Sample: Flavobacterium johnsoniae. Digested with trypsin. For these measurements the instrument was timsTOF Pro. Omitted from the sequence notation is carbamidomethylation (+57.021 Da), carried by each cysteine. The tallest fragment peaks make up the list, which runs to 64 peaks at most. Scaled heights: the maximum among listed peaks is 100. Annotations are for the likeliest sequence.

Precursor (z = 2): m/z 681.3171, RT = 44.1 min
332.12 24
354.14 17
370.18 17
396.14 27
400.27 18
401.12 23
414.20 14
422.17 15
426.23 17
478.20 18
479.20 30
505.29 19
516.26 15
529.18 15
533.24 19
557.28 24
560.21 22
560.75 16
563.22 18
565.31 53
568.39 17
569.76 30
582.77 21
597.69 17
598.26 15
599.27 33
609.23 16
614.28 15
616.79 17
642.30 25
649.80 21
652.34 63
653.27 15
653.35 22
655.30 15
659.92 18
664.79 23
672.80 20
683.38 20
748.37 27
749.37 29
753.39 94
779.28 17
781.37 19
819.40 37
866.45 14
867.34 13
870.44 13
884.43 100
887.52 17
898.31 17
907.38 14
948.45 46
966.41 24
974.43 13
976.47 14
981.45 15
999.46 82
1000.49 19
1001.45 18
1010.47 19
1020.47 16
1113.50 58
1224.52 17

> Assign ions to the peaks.
565.31 y4
652.34 y5 +S
753.39 y6 +T
884.43 y7 +M
999.46 y8 +D
1113.50 y9 +N
478.20 b4
609.23 b5 +M
981.45 y8-H2O
599.27 y10-NH3++
672.80 precursor-NH3++

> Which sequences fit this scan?
FTNDMTSYNIR
How sure: fairly confident, 90%